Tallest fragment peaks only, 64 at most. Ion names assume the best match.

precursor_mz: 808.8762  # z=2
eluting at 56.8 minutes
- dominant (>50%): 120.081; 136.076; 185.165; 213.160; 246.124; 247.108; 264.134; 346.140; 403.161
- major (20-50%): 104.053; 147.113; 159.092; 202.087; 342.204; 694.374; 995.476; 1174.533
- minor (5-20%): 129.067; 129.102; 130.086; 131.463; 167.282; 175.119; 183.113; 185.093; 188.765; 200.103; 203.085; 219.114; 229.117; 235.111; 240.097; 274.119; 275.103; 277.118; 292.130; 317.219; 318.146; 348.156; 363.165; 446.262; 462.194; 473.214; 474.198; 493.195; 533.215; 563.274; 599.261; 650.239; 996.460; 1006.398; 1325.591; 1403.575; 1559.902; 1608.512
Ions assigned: 147.11 y1 +K; 317.22 y3 +AV; 446.26 y4 +E; 694.37 y6 +TF; 995.48 y8 +WD; 292.13 b2 +QY; 363.17 b3 +A; 129.10 y1-H2O; 130.09 y1-NH3; 274.12 b2-H2O; 275.10 b2-NH3; 346.14 b3-NH3; 403.16 b4-NH3; 473.21 b5-H2O; 474.20 b5-NH3; 264.13 a2; 129.07 internal AG; 200.10 internal AGA; 203.09 internal AM; 277.12 internal FE; 348.16 internal FEA; 493.20 internal DTFE; 104.05 M immonium; 120.08 F immonium; 136.08 Y immonium; 159.09 W immonium
Peptide: QYAGAMWDTFEAVK [secure, 99%]
PTMs: none | Calculated monoisotopic mass: 1615.7341 Da | Precursor error: +2.3 ppm | Matched intensity: 56% | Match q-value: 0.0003 | Protein: Hemin-binding protein B (hbpB, S5ZS42) | Measured neutral mass: 1615.738 Da

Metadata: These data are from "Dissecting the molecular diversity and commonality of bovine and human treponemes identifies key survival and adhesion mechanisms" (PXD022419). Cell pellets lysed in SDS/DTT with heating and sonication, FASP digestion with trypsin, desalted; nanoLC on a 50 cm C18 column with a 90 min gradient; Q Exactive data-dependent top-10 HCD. The sample: organism: Treponema pedis; material: cell pellet. Digestion enzyme: trypsin. The instrument was Q Exactive.